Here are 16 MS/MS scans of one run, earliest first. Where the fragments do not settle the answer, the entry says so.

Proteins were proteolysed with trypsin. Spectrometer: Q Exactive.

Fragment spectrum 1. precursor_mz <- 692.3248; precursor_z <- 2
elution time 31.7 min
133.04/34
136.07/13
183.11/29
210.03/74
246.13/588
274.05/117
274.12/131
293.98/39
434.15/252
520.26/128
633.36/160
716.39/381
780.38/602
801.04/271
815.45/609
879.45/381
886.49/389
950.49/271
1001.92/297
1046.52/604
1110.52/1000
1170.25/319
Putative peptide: C[+57.0215]LC[+57.0215]AVM[+15.9949]LSNTAK (0.99)
Fragment ions:
133.04/34 [a1+]
136.07/13 [?]
183.11/29 [?]
210.03/74 [?]
246.13/588 [a2+]
274.05/117 [?]
274.12/131 [b2+]
293.98/39 [?]
434.15/252 [b3+]
520.26/128 [y5+]
633.36/160 [y6+]
716.39/381 [y7-CH4SO+]
780.38/602 [y7+]
801.04/271 [?]
815.45/609 [?]
879.45/381 [y8+]
886.49/389 [y9-CH4SO+]
950.49/271 [y9+]
1001.92/297 [?]
1046.52/604 [y10-CH4SO+]
1110.52/1000 [y10+]
1170.25/319 [?]

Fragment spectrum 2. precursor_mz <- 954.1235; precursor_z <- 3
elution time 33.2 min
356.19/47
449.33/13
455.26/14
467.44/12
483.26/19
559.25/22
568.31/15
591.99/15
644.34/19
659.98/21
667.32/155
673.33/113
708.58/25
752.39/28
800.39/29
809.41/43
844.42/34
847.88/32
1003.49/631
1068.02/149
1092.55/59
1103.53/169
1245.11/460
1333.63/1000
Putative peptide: RGM[+15.9949]PTWPFRSTHGQTM[+15.9949]SVVSC[+57.0215]HLR (0.45); or GGVTC[+57.0215]EGEEKPVNTVQSNGVSTSHMKK (0.10)
Fragment ions (top candidate):
356.19/47 [?]
449.33/13 [?]
455.26/14 [?]
467.44/12 [?]
483.26/19 [?]
559.25/22 [?]
568.31/15 [?]
591.99/15 [?]
644.34/19 [?]
659.98/21 [?]
667.32/155 [b11++]
673.33/113 [?]
708.58/25 [?]
752.39/28 [?]
800.39/29 [?]
809.41/43 [?]
844.42/34 [?]
847.88/32 [?]
1003.49/631 [?]
1068.02/149 [?]
1092.55/59 [?]
1103.53/169 [?]
1245.11/460 [?]
1333.63/1000 [b11+]

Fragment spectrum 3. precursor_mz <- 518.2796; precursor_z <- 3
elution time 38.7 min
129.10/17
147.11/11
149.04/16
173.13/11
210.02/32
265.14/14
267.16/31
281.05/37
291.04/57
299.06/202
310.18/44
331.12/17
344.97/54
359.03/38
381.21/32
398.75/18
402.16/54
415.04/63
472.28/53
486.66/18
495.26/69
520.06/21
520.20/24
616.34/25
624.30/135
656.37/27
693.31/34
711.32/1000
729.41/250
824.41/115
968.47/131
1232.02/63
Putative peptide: TKELLGSLSENAYK (0.99)
Fragment ions:
129.10/17 [y1-H2O+]
147.11/11 [y1+]
149.04/16 [?]
173.13/11 [?]
210.02/32 [?]
265.14/14 [?]
267.16/31 [?]
281.05/37 [?]
291.04/57 [?]
299.06/202 [?]
310.18/44 [y2+]
331.12/17 [int SEN]
344.97/54 [?]
359.03/38 [?]
381.21/32 [y3+]
398.75/18 [?]
402.16/54 [int SENA]
415.04/63 [?]
472.28/53 [b4+]
486.66/18 [?]
495.26/69 [y4+]
520.06/21 [?]
520.20/24 [?]
616.34/25 [?]
624.30/135 [y5+]
656.37/27 [?]
693.31/34 [y6-H2O+]
711.32/1000 [y6+]
729.41/250 [b7+]
824.41/115 [y7+]
968.47/131 [y9+]
1232.02/63 [?]

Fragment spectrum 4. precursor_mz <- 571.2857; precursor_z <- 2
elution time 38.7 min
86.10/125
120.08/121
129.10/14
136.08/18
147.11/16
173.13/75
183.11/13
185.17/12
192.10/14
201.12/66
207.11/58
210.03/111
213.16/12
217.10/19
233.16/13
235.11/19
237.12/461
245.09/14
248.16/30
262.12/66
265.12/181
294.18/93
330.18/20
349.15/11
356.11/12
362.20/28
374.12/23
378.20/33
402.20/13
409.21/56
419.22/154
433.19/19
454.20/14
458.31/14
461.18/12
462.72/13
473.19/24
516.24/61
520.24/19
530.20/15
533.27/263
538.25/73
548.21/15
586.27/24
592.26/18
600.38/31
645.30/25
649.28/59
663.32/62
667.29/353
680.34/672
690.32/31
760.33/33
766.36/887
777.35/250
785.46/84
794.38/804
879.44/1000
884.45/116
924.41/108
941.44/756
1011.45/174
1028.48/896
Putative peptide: ISFNFNGNTK (0.99)
Fragment ions:
86.10/125 [immonium L/I]
120.08/121 [immonium F]
129.10/14 [y1-H2O+]
136.08/18 [?]
147.11/16 [y1+]
173.13/75 [a2+]
183.11/13 [b2-H2O+]
185.17/12 [?]
192.10/14 [?]
201.12/66 [b2+]
207.11/58 [int SF-CO]
210.03/111 [?]
213.16/12 [?]
217.10/19 [int SF-H2O]
233.16/13 [?]
235.11/19 [int SF]
237.12/461 [?]
245.09/14 [?]
248.16/30 [y2+]
262.12/66 [int FN]
265.12/181 [?]
294.18/93 [?]
330.18/20 [b3-H2O+]
349.15/11 [int SFN]
356.11/12 [?]
362.20/28 [y3+]
374.12/23 [?]
378.20/33 [?]
402.20/13 [y4-NH3+]
409.21/56 [?]
419.22/154 [y4+]
433.19/19 [int NFNG]
454.20/14 [?]
458.31/14 [?]
461.18/12 [?]
462.72/13 [y8-NH3++]
473.19/24 [?]
516.24/61 [y5-NH3+]
520.24/19 [?]
530.20/15 [?]
533.27/263 [y5+]
538.25/73 [?]
548.21/15 [?]
586.27/24 [?]
592.26/18 [?]
600.38/31 [?]
645.30/25 [?]
649.28/59 [?]
663.32/62 [y6-NH3+]
667.29/353 [?]
680.34/672 [y6+]
690.32/31 [?]
760.33/33 [?]
766.36/887 [?]
777.35/250 [y7-NH3+]
785.46/84 [?]
794.38/804 [y7+]
879.44/1000 [?]
884.45/116 [?]
924.41/108 [y8-NH3+]
941.44/756 [y8+]
1011.45/174 [y9-NH3+]
1028.48/896 [y9+]
Looks chimeric with: TYIVEEDFK (2+, m/z 572.28): 265.12 b2+ | 294.18 y2+ | 378.20 b3+ | 409.21 y3+ | 538.25 y4+ | 667.29 y5+ | 766.36 y6+ | 879.44 y7+

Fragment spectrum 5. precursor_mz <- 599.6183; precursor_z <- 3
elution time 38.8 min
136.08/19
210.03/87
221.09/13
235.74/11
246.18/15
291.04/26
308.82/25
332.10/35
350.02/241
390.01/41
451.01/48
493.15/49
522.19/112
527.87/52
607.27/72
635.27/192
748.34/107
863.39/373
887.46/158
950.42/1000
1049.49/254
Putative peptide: IEDNYIVSGDDC[+57.0215]VAVK (0.75); or LEDNYIVSGDDC[+57.0215]VAVK (0.10)
Fragment ions (top candidate):
136.08/19 [immonium Y]
210.03/87 [?]
221.09/13 [?]
235.74/11 [?]
246.18/15 [y2+]
291.04/26 [?]
308.82/25 [?]
332.10/35 [?]
350.02/241 [?]
390.01/41 [?]
451.01/48 [?]
493.15/49 [?]
522.19/112 [int EDNY]
527.87/52 [?]
607.27/72 [a5+]
635.27/192 [b5+]
748.34/107 [?]
863.39/373 [y8+]
887.46/158 [?]
950.42/1000 [y9+]
1049.49/254 [y10+]

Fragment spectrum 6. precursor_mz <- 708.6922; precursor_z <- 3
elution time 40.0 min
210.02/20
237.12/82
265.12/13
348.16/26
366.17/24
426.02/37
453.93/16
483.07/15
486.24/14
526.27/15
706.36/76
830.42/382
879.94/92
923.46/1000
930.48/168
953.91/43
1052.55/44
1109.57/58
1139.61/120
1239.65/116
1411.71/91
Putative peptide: TYTVTFTATSKPSGTTSFAR (0.90)
Fragment ions:
210.02/20 [?]
237.12/82 [a2+]
265.12/13 [b2+]
348.16/26 [b3-H2O+]
366.17/24 [b3+]
426.02/37 [?]
453.93/16 [?]
483.07/15 [?]
486.24/14 [?]
526.27/15 [?]
706.36/76 [y14++]
830.42/382 [y16++]
879.94/92 [?]
923.46/1000 [y9+]
930.48/168 [y18++]
953.91/43 [?]
1052.55/44 [?]
1109.57/58 [?]
1139.61/120 [?]
1239.65/116 [?]
1411.71/91 [y14+]

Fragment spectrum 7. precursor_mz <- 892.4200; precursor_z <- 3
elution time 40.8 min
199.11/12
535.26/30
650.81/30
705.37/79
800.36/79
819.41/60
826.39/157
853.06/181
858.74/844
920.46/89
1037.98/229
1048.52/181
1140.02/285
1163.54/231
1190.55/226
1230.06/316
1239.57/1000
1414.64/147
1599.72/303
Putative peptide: TPPTGFSTSSIGQNHDQTNGLSLC[+57.0215]R (0.99)
Fragment ions:
199.11/12 [b2+]
535.26/30 [y4+]
650.81/30 [y11++]
705.37/79 [y6+]
800.36/79 [y14++]
819.41/60 [y7+]
826.39/157 [y23+++]
853.06/181 [?]
858.74/844 [y24+++]
920.46/89 [y8+]
1037.98/229 [y19++]
1048.52/181 [y9+]
1140.02/285 [y21++]
1163.54/231 [y10+]
1190.55/226 [y22++]
1230.06/316 [y23-H2O++]
1239.57/1000 [?]
1414.64/147 [y12+]
1599.72/303 [y14+]

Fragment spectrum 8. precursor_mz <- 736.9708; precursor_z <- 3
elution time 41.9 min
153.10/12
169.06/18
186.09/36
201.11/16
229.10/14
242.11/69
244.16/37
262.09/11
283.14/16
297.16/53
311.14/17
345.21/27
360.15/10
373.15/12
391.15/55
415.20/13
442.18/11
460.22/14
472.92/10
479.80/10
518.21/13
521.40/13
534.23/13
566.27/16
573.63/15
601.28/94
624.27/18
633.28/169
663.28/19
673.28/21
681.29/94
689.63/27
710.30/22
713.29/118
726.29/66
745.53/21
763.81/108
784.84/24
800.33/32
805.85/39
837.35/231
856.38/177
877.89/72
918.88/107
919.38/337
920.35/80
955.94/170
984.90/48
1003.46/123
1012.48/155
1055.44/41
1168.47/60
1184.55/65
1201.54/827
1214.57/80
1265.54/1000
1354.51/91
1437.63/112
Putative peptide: SGPMYFTC[+57.0215]PTFGHC[+57.0215]QSGM[+15.9949]K (0.99)
Fragment ions:
153.10/12 [?]
169.06/18 [?]
186.09/36 [?]
201.11/16 [int PM-CO]
229.10/14 [int PM]
242.11/69 [b3+]
244.16/37 [?]
262.09/11 [int TC[+57.0215]]
283.14/16 [int YF-CO]
297.16/53 [?]
311.14/17 [int YF]
345.21/27 [?]
360.15/10 [?]
373.15/12 [b4+]
391.15/55 [?]
415.20/13 [?]
442.18/11 [int MYF]
460.22/14 [?]
472.92/10 [?]
479.80/10 [?]
518.21/13 [b5-H2O+]
521.40/13 [?]
534.23/13 [y9++]
566.27/16 [y5+]
573.63/15 [?]
601.28/94 [y11-CH4SO++]
624.27/18 [y11-H2O++]
633.28/169 [y11++]
663.28/19 [?]
673.28/21 [?]
681.29/94 [?]
689.63/27 [?]
710.30/22 [?]
713.29/118 [y12++]
726.29/66 [y6+]
745.53/21 [?]
763.81/108 [y13++]
784.84/24 [?]
800.33/32 [?]
805.85/39 [?]
837.35/231 [y14++]
856.38/177 [?]
877.89/72 [?]
918.88/107 [y15++]
919.38/337 [?]
920.35/80 [?]
955.94/170 [?]
984.90/48 [?]
1003.46/123 [?]
1012.48/155 [?]
1055.44/41 [?]
1168.47/60 [y10+]
1184.55/65 [?]
1201.54/827 [y11-CH4SO+]
1214.57/80 [?]
1265.54/1000 [y11+]
1354.51/91 [?]
1437.63/112 [?]

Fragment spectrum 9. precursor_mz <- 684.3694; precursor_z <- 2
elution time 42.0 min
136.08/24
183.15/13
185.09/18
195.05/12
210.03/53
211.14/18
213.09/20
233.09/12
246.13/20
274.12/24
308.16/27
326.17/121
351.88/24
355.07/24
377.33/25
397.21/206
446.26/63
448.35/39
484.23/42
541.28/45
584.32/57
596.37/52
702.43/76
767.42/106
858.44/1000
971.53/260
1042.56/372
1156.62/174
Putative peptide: DPIAIGAFHAVEK (0.90)
Fragment ions:
136.08/24 [?]
183.15/13 [int PI-CO]
185.09/18 [a2+]
195.05/12 [?]
210.03/53 [?]
211.14/18 [int PI]
213.09/20 [b2+]
233.09/12 [?]
246.13/20 [?]
274.12/24 [?]
308.16/27 [b3-H2O+]
326.17/121 [b3+]
351.88/24 [?]
355.07/24 [?]
377.33/25 [?]
397.21/206 [b4+]
446.26/63 [y4+]
448.35/39 [?]
484.23/42 [?]
541.28/45 [?]
584.32/57 [?]
596.37/52 [?]
702.43/76 [?]
767.42/106 [?]
858.44/1000 [y8+]
971.53/260 [y9+]
1042.56/372 [y10+]
1156.62/174 [?]

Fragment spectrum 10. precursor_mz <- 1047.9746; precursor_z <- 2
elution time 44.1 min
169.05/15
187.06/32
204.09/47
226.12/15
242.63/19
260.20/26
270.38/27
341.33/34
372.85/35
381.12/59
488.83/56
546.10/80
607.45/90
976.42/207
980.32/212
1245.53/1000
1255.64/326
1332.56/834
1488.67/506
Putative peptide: YC[+57.0215]GILGVSPGDNLDC[+57.0215]GNQR (0.90)
Fragment ions:
169.05/15 [?]
187.06/32 [?]
204.09/47 [?]
226.12/15 [?]
242.63/19 [?]
260.20/26 [?]
270.38/27 [?]
341.33/34 [?]
372.85/35 [?]
381.12/59 [b3+]
488.83/56 [?]
546.10/80 [?]
607.45/90 [?]
976.42/207 [y8+]
980.32/212 [?]
1245.53/1000 [y11+]
1255.64/326 [?]
1332.56/834 [y12+]
1488.67/506 [y14+]

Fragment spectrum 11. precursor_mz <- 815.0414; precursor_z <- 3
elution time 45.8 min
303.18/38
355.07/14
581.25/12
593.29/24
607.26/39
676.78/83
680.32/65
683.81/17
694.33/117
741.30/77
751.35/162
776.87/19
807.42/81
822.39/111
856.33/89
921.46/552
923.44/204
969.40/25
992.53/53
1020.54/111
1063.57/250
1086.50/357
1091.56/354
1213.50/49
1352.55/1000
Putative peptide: RYC[+57.0215]TILNVAPGDNLDC[+57.0215]YDQR (0.99)
Fragment ions:
303.18/38 [y2+]
355.07/14 [?]
581.25/12 [b4+]
593.29/24 [?]
607.26/39 [?]
676.78/83 [y11++]
680.32/65 [?]
683.81/17 [?]
694.33/117 [b5+]
741.30/77 [y5+]
751.35/162 [?]
776.87/19 [?]
807.42/81 [b6+]
822.39/111 [?]
856.33/89 [y6+]
921.46/552 [b7+]
923.44/204 [y16-NH3++]
969.40/25 [y7+]
992.53/53 [a8+]
1020.54/111 [b8+]
1063.57/250 [a9+]
1086.50/357 [?]
1091.56/354 [b9+]
1213.50/49 [?]
1352.55/1000 [y11+]

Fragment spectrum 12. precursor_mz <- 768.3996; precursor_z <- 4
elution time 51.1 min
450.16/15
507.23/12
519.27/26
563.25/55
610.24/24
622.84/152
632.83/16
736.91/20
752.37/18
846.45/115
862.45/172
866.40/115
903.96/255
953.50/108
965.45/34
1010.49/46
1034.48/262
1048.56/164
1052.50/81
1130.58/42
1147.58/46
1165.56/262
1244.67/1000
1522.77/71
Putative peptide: KQPSFYDVSLVDGYNLPVSVTNKPSSTK (0.90)
Fragment ions:
450.16/15 [int DGYN]
507.23/12 [?]
519.27/26 [y5+]
563.25/55 [?]
610.24/24 [int PSFYD]
622.84/152 [y12++]
632.83/16 [b11++]
736.91/20 [?]
752.37/18 [?]
846.45/115 [y16++]
862.45/172 [y8+]
866.40/115 [b7+]
903.96/255 [y17++]
953.50/108 [y18++]
965.45/34 [b8+]
1010.49/46 [?]
1034.48/262 [b9-H2O+]
1048.56/164 [y10+]
1052.50/81 [b9+]
1130.58/42 [y11-NH3+]
1147.58/46 [b10-H2O+]
1165.56/262 [?]
1244.67/1000 [y12+]
1522.77/71 [?]

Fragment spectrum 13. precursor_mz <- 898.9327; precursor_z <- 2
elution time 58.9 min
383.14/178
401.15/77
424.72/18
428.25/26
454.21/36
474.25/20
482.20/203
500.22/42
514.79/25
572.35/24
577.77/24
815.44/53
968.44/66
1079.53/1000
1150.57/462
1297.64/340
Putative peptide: [-17.0265]-QGMTVFAPTDNAFSSLK (0.90)
Fragment ions:
383.14/178 [b4-H2O+]
401.15/77 [b4+]
424.72/18 [?]
428.25/26 [?]
454.21/36 [?]
474.25/20 [?]
482.20/203 [b5-H2O+]
500.22/42 [b5+]
514.79/25 [?]
572.35/24 [?]
577.77/24 [?]
815.44/53 [?]
968.44/66 [?]
1079.53/1000 [y10+]
1150.57/462 [y11+]
1297.64/340 [y12+]

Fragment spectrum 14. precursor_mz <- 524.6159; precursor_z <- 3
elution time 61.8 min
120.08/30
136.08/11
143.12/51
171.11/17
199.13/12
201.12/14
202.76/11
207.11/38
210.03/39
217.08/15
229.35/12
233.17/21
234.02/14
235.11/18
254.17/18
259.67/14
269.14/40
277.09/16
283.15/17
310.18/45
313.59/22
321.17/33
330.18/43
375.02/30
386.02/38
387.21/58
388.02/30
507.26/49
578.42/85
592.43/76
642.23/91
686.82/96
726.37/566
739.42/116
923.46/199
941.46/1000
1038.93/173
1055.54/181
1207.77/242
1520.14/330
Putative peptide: GLLSFISQSESLYK (0.85)
Fragment ions:
120.08/30 [immonium F]
136.08/11 [immonium Y]
143.12/51 [a2+]
171.11/17 [b2+]
199.13/12 [?]
201.12/14 [int LS]
202.76/11 [?]
207.11/38 [int SF-CO]
210.03/39 [?]
217.08/15 [int SE]
229.35/12 [?]
233.17/21 [?]
234.02/14 [?]
235.11/18 [int SF]
254.17/18 [?]
259.67/14 [?]
269.14/40 [?]
277.09/16 [?]
283.15/17 [?]
310.18/45 [y2+]
313.59/22 [?]
321.17/33 [?]
330.18/43 [?]
375.02/30 [?]
386.02/38 [?]
387.21/58 [?]
388.02/30 [?]
507.26/49 [?]
578.42/85 [?]
592.43/76 [?]
642.23/91 [?]
686.82/96 [?]
726.37/566 [y6+]
739.42/116 [?]
923.46/199 [y8-H2O+]
941.46/1000 [y8+]
1038.93/173 [?]
1055.54/181 [?]
1207.77/242 [?]
1520.14/330 [?]

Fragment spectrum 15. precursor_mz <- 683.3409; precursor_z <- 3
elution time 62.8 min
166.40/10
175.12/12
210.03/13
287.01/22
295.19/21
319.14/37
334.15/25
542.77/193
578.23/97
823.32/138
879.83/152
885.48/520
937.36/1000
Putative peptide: VPGFGVITNIINGGMEC[+57.0215]NR (0.90)
Fragment ions:
166.40/10 [?]
175.12/12 [y1+]
210.03/13 [?]
287.01/22 [?]
295.19/21 [?]
319.14/37 [?]
334.15/25 [?]
542.77/193 [?]
578.23/97 [y4+]
823.32/138 [y7+]
879.83/152 [?]
885.48/520 [b9+]
937.36/1000 [y8+]

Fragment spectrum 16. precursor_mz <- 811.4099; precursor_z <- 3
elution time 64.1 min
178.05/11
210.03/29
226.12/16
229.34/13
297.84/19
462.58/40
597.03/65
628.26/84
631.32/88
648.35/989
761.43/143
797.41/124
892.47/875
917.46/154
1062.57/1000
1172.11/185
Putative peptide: SGANSDIPSPTETLAVMIPQFTR (0.60)
Fragment ions:
178.05/11 [?]
210.03/29 [?]
226.12/16 [int PQ]
229.34/13 [?]
297.84/19 [?]
462.58/40 [?]
597.03/65 [?]
628.26/84 [b7-NH3+]
631.32/88 [y5-NH3+]
648.35/989 [y5+]
761.43/143 [y6+]
797.41/124 [?]
892.47/875 [y7+]
917.46/154 [?]
1062.57/1000 [y9+]
1172.11/185 [?]